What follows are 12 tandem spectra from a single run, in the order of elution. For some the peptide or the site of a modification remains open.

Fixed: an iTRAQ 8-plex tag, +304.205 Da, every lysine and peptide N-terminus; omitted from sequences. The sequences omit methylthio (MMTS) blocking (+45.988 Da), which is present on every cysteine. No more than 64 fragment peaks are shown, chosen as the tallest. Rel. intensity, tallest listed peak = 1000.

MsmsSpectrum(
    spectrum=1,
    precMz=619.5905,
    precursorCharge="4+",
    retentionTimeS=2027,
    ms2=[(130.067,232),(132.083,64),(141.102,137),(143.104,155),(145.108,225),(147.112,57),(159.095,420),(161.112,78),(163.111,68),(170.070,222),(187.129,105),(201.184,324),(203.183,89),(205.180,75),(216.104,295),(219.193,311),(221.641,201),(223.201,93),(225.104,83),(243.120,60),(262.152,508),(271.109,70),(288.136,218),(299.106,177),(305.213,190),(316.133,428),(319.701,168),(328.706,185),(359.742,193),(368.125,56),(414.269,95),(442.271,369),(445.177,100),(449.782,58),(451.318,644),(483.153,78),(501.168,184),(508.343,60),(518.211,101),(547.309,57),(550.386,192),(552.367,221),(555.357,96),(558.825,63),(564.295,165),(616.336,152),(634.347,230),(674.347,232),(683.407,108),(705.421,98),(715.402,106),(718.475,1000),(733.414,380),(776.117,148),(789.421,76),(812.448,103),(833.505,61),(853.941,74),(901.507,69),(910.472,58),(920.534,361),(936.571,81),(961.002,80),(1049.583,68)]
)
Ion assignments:
* 262.152 = y(2)
* 674.347 = y(6)
* 789.421 = y(11)²⁺
* 853.941 = y(12)²⁺
* 910.472 = y(13)²⁺
* 961.002 = y(14)²⁺
* 442.271 = b(1)
* 221.641 = b(1)²⁺
* 555.357 = b(2)
* 328.706 = b(3)²⁺
* 901.507 = b(10)²⁺
* 319.701 = b(3)-H2O²⁺
* 305.213 = whole tag
Hits: {"HITLENNENKPVTN[Deamidated]SR": 0.75}

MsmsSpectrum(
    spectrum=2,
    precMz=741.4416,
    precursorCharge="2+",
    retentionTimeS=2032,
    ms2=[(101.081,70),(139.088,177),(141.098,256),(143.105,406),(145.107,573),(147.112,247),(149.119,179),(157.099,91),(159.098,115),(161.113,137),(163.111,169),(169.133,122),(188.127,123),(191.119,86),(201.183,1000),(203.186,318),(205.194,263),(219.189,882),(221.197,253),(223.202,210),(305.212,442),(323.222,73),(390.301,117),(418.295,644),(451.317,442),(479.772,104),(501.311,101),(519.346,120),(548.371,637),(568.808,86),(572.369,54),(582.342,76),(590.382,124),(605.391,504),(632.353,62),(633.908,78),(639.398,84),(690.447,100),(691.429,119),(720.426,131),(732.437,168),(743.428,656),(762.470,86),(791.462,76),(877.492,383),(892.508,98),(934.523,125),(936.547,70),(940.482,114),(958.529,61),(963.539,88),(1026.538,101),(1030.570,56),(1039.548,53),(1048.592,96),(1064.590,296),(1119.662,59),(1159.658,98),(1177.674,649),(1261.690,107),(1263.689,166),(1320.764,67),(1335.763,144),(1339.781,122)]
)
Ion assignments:
* 451.317 = y(1)
* 548.371 = y(2)
* 605.391 = y(3)
* 720.426 = y(4)
* 791.462 = y(5)
* 892.508 = y(6)
* 963.539 = y(7)
* 1064.590 = y(8)
* 418.295 = b(1)
* 519.346 = b(2)
* 590.382 = b(3)
* 691.429 = b(4)
* 762.470 = b(5)
* 877.492 = b(6)
* 934.523 = b(7)
* 572.369 = b(3)-H2O
* 390.301 = a(1)
* 732.437 = parent-H2O²⁺
* 305.212 = whole tag
Hits: {"ITATADGPK": 0.99}
Formula: C51[13C]14H112N16[15N]2O20
Mass error: -1.6 ppm
Residues whose order the peaks leave open: none

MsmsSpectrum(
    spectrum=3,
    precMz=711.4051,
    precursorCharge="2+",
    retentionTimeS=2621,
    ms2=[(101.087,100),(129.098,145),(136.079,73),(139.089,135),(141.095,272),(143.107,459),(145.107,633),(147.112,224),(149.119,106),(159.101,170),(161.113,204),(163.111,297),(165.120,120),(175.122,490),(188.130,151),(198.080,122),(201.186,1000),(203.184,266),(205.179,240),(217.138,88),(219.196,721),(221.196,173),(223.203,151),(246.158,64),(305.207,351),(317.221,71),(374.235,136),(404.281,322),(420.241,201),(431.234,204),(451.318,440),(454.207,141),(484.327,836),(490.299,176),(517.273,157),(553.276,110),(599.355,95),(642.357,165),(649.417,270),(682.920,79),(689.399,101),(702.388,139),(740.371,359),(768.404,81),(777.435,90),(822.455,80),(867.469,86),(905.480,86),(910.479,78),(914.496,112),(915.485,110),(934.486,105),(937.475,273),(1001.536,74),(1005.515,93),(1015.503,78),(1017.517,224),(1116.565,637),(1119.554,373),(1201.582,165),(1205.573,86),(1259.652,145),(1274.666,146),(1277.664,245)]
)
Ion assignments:
* 175.122 = y(1)
* 484.327 = y(4)
* 599.355 = y(5)
* 1017.517 = y(9)
* 404.281 = b(1)
* 822.455 = b(5)
* 937.475 = b(6)
* 702.388 = parent-NH3²⁺
Hits: {"VTTTDDPVIR isolated at M+1": 0.50}

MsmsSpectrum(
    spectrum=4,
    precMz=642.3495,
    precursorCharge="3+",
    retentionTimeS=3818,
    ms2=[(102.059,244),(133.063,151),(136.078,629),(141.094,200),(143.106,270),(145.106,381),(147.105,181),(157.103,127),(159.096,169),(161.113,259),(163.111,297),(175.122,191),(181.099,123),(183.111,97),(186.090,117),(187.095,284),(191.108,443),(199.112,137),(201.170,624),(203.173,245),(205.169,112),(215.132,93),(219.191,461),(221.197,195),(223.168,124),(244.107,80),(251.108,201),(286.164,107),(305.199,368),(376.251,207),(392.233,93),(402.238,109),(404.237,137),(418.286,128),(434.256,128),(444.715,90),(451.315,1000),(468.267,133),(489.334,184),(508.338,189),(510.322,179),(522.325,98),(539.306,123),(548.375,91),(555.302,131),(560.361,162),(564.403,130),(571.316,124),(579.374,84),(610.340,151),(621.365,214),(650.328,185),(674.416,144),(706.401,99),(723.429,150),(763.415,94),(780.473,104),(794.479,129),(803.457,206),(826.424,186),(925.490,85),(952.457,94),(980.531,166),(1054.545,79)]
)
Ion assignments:
* 451.315 = y(1)
* 305.199 = y(3)²⁺
* 723.429 = y(4)
* 468.267 = b(1)
* 539.306 = b(2)
* 826.424 = b(5)
* 925.490 = b(6)
* 1054.545 = b(7)
* 706.401 = y(4)-NH3
* 136.078 = immonium Y
Hits: {"YAGTEVEFNGTK isolated at M+1": 0.99}
Formula: C72[13C]14H134N20[15N]2O27
Residues whose order the peaks leave open: G3-E5, G10-T11

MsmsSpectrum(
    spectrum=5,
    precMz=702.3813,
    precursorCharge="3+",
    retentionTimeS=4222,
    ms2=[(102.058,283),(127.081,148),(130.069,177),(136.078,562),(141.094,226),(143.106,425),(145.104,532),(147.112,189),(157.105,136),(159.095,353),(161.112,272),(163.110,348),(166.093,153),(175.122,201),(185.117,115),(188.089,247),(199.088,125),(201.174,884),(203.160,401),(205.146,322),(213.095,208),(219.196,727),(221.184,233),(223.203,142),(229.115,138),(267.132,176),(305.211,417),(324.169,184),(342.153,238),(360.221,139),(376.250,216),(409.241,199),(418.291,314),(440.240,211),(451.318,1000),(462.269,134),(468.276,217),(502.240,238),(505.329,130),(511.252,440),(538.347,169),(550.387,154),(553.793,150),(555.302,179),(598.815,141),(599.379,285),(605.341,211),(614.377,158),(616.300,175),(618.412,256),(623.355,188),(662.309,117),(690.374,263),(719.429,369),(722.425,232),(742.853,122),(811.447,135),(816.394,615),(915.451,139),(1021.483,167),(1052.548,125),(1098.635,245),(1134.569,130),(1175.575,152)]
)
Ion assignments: none
Hits: unassigned

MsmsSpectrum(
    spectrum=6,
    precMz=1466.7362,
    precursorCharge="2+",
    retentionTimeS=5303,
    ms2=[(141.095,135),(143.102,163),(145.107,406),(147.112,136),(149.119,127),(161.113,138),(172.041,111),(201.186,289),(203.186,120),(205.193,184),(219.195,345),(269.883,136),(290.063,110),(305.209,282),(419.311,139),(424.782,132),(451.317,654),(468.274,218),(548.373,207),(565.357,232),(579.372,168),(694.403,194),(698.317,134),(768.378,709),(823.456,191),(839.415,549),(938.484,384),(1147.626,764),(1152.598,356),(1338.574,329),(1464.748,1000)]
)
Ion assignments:
* 451.317 = y(1)
* 565.357 = y(2)
* 694.403 = y(3)
* 1147.626 = y(7)
* 468.274 = b(1)
* 768.378 = b(4)
* 839.415 = b(5)
* 938.484 = b(6)
* 305.209 = whole tag
Hits: {"YGQDAVNVGDEGGFAPNIQ[Deamidated]ENK isolated at M+1": 0.85}
Formula: C113[13C]14H195N33[15N]2O44
Residues whose order the peaks leave open: G2-D4, N7-A15, P16-Q19

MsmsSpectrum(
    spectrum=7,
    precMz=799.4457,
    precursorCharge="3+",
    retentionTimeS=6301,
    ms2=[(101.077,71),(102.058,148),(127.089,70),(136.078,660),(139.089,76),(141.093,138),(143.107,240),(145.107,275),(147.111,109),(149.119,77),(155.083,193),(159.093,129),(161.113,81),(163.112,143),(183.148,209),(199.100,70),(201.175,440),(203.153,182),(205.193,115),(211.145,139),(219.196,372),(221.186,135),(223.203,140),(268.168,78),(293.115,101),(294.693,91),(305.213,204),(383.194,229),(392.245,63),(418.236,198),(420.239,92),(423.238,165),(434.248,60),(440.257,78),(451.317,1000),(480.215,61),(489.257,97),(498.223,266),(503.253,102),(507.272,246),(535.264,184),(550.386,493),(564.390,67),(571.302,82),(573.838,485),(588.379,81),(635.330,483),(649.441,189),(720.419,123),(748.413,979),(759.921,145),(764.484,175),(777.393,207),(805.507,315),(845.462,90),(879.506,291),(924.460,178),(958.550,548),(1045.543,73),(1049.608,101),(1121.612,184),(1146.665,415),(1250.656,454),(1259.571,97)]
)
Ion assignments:
* 451.317 = y(1)
* 550.386 = y(2)
* 764.484 = y(4)
* 879.506 = y(5)
* 440.257 = y(5)²⁺
* 1049.608 = y(7)
* 1146.665 = y(8)
* 573.838 = y(8)²⁺
* 392.245 = b(1)
* 507.272 = b(2)
* 635.330 = b(3)
* 748.413 = b(4)
* 845.462 = b(5)
* 958.550 = b(6)
* 1121.612 = b(7)
* 1250.656 = b(8)
* 489.257 = b(2)-H2O
* 720.419 = a(4)
* 155.083 = internal PG
* 183.148 = internal LP-CO
* 211.145 = internal LP
* 293.115 = internal YE
* 383.194 = internal PGLD
* 503.253 = internal PIYE
* 305.213 = whole tag
Hits: {"SDQLPIYEPGLDDVVK": 0.99}
Formula: C94[13C]14H174N24[15N]2O34
Mass error: +2.4 ppm
Residues whose order the peaks leave open: G10-L11, D13-V14

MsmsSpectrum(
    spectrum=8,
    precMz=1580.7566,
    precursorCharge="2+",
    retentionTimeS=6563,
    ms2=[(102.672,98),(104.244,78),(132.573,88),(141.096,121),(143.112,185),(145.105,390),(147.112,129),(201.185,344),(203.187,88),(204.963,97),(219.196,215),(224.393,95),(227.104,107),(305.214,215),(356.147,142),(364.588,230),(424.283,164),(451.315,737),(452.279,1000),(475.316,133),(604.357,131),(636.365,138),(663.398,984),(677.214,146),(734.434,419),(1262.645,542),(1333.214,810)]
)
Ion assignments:
* 451.315 = y(1)
* 663.398 = y(3)
* 734.434 = y(4)
* 452.279 = b(1)
* 636.365 = b(3)
* 1262.645 = b(9)
* 424.283 = a(1)
* 227.104 = internal PE
* 356.147 = internal PEE
* 305.214 = whole tag
Hits: {"FPSPEETGLPEGCENSESALAPDK isolated at M+2": 0.65, "FPSPEETGLPEGCEN[Deamidated]SESALAPDK isolated at M+1": 0.25}
Protein match: Glycosyltransferase (LLUT_LOCUS13198, A0AAV1WS69)
Location: 66-89

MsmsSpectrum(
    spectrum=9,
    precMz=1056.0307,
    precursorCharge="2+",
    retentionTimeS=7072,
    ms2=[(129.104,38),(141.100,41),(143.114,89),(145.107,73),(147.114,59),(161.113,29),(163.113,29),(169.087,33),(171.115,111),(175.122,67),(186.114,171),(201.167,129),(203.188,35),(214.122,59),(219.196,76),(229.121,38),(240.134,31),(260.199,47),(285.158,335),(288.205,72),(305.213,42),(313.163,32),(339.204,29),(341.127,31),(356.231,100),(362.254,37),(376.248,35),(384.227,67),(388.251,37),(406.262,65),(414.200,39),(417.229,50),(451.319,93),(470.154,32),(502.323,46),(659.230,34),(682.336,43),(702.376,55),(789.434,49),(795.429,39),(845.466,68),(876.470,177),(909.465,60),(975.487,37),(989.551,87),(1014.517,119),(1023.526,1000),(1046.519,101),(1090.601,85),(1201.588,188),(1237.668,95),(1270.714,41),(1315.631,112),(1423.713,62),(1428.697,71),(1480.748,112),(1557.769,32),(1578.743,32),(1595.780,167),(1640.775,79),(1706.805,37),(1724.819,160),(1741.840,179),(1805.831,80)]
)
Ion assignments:
* 175.122 = y(1)
* 288.205 = y(2)
* 975.487 = y(8)
* 1201.588 = y(10)
* 1315.631 = y(11)
* 1428.697 = y(12)
* 1557.769 = y(13)
* 406.262 = b(1)
* 682.336 = b(3)
* 795.429 = b(4)
* 909.465 = b(5)
* 845.466 = b(5)-CH4SO
* 1805.831 = b(13)-NH3
* 1023.526 = parent-CH4SO²⁺
* 1046.519 = parent-H2O²⁺
* 305.213 = whole tag
Hits: {"TM[Oxidation]EINPENAIMEELR isolated at M+1": 0.99}
Formula: C81[13C]7H148N23[15N]O31S2
Residues whose order the peaks leave open: P6-E7, N8-E13

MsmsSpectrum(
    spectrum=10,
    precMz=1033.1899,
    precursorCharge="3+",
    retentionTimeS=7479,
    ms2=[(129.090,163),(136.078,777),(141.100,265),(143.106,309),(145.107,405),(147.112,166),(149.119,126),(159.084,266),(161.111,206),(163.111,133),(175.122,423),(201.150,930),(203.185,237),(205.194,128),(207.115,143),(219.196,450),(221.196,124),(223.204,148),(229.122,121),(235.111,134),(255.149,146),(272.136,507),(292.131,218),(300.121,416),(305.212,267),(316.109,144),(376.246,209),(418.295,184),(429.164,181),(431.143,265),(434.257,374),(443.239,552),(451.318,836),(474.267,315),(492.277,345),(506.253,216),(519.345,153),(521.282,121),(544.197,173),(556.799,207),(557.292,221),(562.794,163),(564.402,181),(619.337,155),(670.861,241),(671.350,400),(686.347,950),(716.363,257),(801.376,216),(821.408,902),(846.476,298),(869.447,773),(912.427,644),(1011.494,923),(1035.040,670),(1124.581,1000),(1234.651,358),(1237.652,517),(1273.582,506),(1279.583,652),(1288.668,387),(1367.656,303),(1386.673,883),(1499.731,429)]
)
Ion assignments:
* 175.122 = y(1)
* 474.267 = y(4)
* 686.347 = y(6)
* 801.376 = y(7)
* 434.257 = b(1)
* 912.427 = b(5)
* 1011.494 = b(6)
* 1124.581 = b(7)
* 1237.652 = b(8)
* 272.136 = y(2)-H2O
* 229.122 = y(4)-NH3²⁺
* 429.164 = internal TDPD
* 136.078 = immonium Y
* 305.212 = whole tag
Hits: {"EEGYEVILINSNPATIM[Oxidation]TDPDLADR isolated at M+1": 0.85}
Formula: C126[13C]7H214N33[15N]O48S
Residues whose order the peaks leave open: E2-E5, I9-T18, P20-D21, L22-D24

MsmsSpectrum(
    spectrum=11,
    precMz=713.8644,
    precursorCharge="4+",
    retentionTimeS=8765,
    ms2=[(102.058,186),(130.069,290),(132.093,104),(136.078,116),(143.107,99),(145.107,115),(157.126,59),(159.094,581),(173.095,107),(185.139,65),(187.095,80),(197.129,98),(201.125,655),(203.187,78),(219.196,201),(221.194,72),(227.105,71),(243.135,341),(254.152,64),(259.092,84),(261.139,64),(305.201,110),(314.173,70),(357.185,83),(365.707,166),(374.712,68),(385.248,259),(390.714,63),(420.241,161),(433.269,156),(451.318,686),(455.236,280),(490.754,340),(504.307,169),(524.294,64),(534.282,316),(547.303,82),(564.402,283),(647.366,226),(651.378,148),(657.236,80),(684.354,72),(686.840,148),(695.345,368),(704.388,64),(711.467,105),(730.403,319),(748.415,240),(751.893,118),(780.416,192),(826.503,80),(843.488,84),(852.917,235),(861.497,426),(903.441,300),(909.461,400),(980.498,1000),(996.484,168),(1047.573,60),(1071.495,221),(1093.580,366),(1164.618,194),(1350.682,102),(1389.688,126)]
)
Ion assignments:
* 451.318 = y(1)
* 564.402 = y(2)
* 711.467 = y(3)
* 826.503 = y(4)
* 1389.688 = y(9)
* 695.345 = y(9)²⁺
* 751.893 = y(10)²⁺
* 852.917 = y(12)²⁺
* 903.441 = y(13)²⁺
* 996.484 = y(14)²⁺
* 420.241 = b(1)
* 534.282 = b(2)
* 647.366 = b(3)
* 748.415 = b(4)
* 861.497 = b(5)
* 1047.573 = b(6)
* 1350.682 = b(9)
* 686.840 = y(9)-NH3²⁺
* 730.403 = b(4)-H2O
* 843.488 = b(5)-H2O
* 159.094 = immonium W
Hits: {"DNLTLWTSDIPEEGEDFLK with a sodium ion in place of a proton (+21.982 Da); the site is not settled": 0.90}
Protein match: 14-3-3 domain-containing protein (LLUT_LOCUS29986, A0AAV1Y4G5)
Location: 226-244

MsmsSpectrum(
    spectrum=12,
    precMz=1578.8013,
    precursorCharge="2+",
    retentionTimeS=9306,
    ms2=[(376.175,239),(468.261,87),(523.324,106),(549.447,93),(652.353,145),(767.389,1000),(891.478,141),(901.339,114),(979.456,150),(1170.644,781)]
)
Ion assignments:
* 1170.644 = y(10)
* 523.324 = b(2)
* 652.353 = b(3)
* 767.389 = b(4)
* 979.456 = b(6)
* 468.261 = internal DPVR
Hits: {"AFEDPDIIHVDDTVDPVRDLEIISE": 0.60}

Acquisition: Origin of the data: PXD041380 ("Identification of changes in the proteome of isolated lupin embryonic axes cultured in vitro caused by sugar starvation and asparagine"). Organisms in this study: Lupinus albus and Lupinus mutabilis. The study asks how sugar starvation and asparagine feeding change the proteome of lupin embryonic axes, with a focus on lipid breakdown, peroxisomes and autophagy. Embryonic axes of white lupin and Andean lupin were isolated from imbibed seeds and cultured for 96 h in the dark on Heller medium with or without 60 mM sucrose, each with or without 35 mM asparagine. Proteins were compared by multiplexed iTRAQ labelling in three independent experiments. Recorded for this sample: material: embryonic axes; time: 96 h in vitro culture; medium: Heller medium. Digestion: trypsin. MS used: Q Exactive.